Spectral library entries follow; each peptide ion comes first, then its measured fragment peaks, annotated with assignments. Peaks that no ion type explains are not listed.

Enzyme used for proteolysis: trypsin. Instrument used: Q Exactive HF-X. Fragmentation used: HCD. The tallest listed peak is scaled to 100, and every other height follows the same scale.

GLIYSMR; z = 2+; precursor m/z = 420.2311
(104.055,2) <imm(M)>;
(136.078,47) <imm(Y)>;
(143.120,62) <a2+>;
(158.094,3) <y1-NH3+>;
(171.115,23) <b2+>;
(175.122,18) <y1+>;
(219.083,2) <internal-SM>;
(249.163,11) <internal-IY-CO>;
(251.106,2) <internal-YS>;
(277.159,3) <internal-IY>;
(284.201,6) <b3+>;
(289.136,5) <y2-NH3+>;
(306.165,4) <y2+>;
(335.178,2) <y5++>;
(376.169,5) <y3-NH3+>;
(393.197,37) <y3+>;
(538.253,4) <y4-H2O+>;
(539.236,4) <y4-NH3+>;
(556.263,100) <y4+>;
(669.348,53) <y5+>
Assignment confidence: almost certain, 98%

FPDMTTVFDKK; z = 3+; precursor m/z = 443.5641
(120.083,100) <imm(F)>;
(129.104,31) <y1-H2O+>;
(129.596,5) <y2-NH3++>;
(130.088,5) <y1-NH3+>;
(138.109,3) <y2++>;
(147.115,11) <y1+>;
(173.131,7) <internal-TV-CO>;
(185.095,5) <internal-PD-CO>;
(201.126,9) <internal-TV>;
(213.090,19) <internal-PD>;
(217.137,5) <a2+>;
(244.133,6) <internal-DK>;
(245.132,4) <b2+>;
(257.201,4) <y2-H2O+>;
(269.159,6) <y4++>;
(275.212,23) <y2+>;
(344.133,8) <internal-PDM>;
(360.160,4) <b3+>;
(390.242,9) <y3+>;
(394.539,5) <y10+++>;
(445.184,4) <internal-PDMT>;
(491.202,3) <b4+>;
(537.311,31) <y4+>;
(574.239,3) <b5-H2O+>;
(591.307,9) <y10++>;
(636.379,9) <y5+>;
(693.300,4) <b6+>;
(737.428,6) <y6+>;
(838.482,5) <y7+>;
(969.523,3) <y8+>;
(1084.542,3) <y9+>
Assignment confidence: almost certain, 99%

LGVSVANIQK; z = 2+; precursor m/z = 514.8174
(129.104,60) <y1-H2O+>;
(130.088,12) <y1-NH3+>;
(143.120,11) <a2+>;
(147.115,22) <y1+>;
(157.099,4) <internal-GV>;
(159.115,10) <internal-VS-CO>;
(171.115,41) <b2+>;
(186.090,8) <internal-AN>;
(187.110,17) <internal-VS>;
(226.122,15) <internal-GVS-H2O>;
(242.154,6) <internal-IQ>;
(244.133,15) <internal-GVS>;
(257.164,8) <y2-H2O+>;
(258.148,15) <y2-NH3+>;
(270.185,13) <b3+>;
(275.175,18) <y2+>;
(285.160,5) <internal-VAN>;
(299.177,5) <internal-ANI>;
(339.208,15) <b4-H2O+>;
(357.220,8) <b4+>;
(372.193,10) <internal-SVAN>;
(388.261,11) <y3+>;
(485.280,12) <y4-NH3+>;
(502.306,17) <y4+>;
(573.344,47) <y5+>;
(624.342,4) <b7-NH3+>;
(672.414,31) <y6+>;
(759.447,100) <y7+>;
(858.518,14) <y8+>;
(915.538,39) <y9+>
Assignment confidence: almost certain, 99%

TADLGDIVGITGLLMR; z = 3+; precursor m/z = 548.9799
(143.120,21) <internal-LG-CO>;
(145.099,32) <a2+>;
(171.115,11) <internal-LG>;
(173.094,24) <b2+>;
(175.122,19) <y1+>;
(215.142,14) <internal-IT>;
(229.123,11) <internal-DL>;
(272.164,9) <internal-GIT>;
(288.122,17) <b3+>;
(306.163,9) <y2+>;
(419.248,26) <y3+>;
(532.334,19) <y4+>;
(555.246,16) <b6-H2O+>;
(573.257,29) <b6+>;
(589.359,92) <y5+>;
(686.342,29) <b7+>;
(690.405,100) <y6+>;
(803.484,14) <y7+>;
(824.427,10) <b9-H2O+>;
(860.516,65) <y8+>
Assignment confidence: almost certain, 99%

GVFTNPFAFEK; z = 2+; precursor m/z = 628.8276
(120.083,100) <imm(F)>;
(129.104,47) <a2+>;
(147.115,14) <y1+>;
(157.100,14) <b2+>;
(258.148,11) <y2-H2O+>;
(304.170,8) <b3+>;
(316.171,7) <internal-PFA>;
(418.211,11) <y7-NH3++>;
(423.226,11) <y3+>;
(494.267,12) <y4+>;
(738.392,55) <y6+>;
(852.437,22) <y7+>;
(953.484,20) <y8+>;
(1100.554,13) <y9+>
Assignment confidence: almost certain, 99%